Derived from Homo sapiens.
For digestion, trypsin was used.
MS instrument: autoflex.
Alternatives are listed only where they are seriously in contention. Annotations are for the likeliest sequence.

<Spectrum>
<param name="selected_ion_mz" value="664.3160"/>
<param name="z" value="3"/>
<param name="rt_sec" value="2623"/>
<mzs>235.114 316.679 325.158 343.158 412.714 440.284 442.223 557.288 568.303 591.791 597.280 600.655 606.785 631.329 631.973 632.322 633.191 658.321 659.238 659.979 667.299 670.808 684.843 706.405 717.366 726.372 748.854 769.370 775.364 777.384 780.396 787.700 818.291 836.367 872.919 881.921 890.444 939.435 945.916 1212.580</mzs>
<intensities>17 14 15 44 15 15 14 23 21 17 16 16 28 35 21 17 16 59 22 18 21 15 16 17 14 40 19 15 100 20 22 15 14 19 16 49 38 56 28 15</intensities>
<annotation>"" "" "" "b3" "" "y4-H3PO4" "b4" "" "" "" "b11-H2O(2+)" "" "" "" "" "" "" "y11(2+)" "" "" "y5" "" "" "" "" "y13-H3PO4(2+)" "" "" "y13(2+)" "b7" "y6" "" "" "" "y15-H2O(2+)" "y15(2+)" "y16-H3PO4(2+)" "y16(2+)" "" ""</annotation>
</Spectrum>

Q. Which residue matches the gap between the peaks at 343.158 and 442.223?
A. Observed difference: 99.065. Matching residue: valine (V). Residue mass: 99.068.

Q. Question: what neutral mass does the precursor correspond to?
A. Subtract 1.00728 from the m/z and multiply the result by 3: 1989.926 Da.

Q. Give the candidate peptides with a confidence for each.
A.
- LDNVPHTPSSYIET[Phospho]LPK (very likely, 90%)
- LDNVPHTPSS[Phospho]YIETLPK (long shot, 5%)
The peaks do not settle the modification site.

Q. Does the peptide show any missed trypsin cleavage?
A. Missed cleavages: none.

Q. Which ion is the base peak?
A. The peak at m/z 775.364 is assigned to y13(2+), which represents the last 13 residues (PHTPSSYIETLPK), charge 2+.

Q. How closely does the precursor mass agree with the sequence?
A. The m/z should be 664.3222 in theory, so the error is -9.4 ppm.

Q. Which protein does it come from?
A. Nucleosome assembly protein 1-like 4 (NAP1L4, Q99733), residues 45 to 61.